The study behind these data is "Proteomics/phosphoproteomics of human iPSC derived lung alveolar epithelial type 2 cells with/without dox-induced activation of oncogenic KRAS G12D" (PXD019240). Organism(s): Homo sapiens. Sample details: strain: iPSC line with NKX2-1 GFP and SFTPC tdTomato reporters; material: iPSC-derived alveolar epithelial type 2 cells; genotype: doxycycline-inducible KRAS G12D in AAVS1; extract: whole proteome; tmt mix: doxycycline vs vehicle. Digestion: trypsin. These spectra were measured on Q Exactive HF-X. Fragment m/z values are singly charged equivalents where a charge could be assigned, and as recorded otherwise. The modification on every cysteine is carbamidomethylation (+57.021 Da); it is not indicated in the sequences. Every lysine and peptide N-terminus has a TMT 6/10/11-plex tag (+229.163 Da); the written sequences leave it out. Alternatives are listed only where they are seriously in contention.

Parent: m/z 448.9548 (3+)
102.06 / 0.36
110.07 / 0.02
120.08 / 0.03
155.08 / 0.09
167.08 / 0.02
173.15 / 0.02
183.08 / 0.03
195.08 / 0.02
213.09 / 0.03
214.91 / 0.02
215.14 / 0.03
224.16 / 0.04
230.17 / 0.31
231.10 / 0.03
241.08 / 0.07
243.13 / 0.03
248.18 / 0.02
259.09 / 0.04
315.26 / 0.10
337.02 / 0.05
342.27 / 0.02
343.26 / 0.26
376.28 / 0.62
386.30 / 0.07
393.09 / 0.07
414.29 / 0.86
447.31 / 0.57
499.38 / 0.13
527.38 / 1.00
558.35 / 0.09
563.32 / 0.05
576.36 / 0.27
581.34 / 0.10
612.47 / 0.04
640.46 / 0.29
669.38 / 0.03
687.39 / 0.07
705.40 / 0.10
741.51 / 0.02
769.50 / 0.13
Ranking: {"IALLEEAK": "90%", "LALLEEAK": "5%"}
The I/L forms fit the peaks equally well.
Modifications: only the fixed ones
Chemical formula: C56[13C]8H111N11[15N]2O17
Mass error: -0.3 ppm
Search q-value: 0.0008
Measured neutral mass: 1343.843 Da
Labelled peaks (top candidate): 102.06 (imm E), 215.14 (internal-LE-CO), 224.16 (y2++), 230.17 (cleaved tag), 231.10 (internal-EE-CO), 241.08 (internal-EE-H2O), 243.13 (internal-LE), 259.09 (internal-EE), 315.26 (a1), 343.26 (b1), 376.28 (y1), 386.30 (a2), 414.29 (b2), 447.31 (y2), 499.38 (a3), 527.38 (b3), 558.35 (y3-H2O), 576.36 (y3), 612.47 (a4), 640.46 (b4), 687.39 (y4-H2O), 705.40 (y4), 741.51 (a5), 769.50 (b5)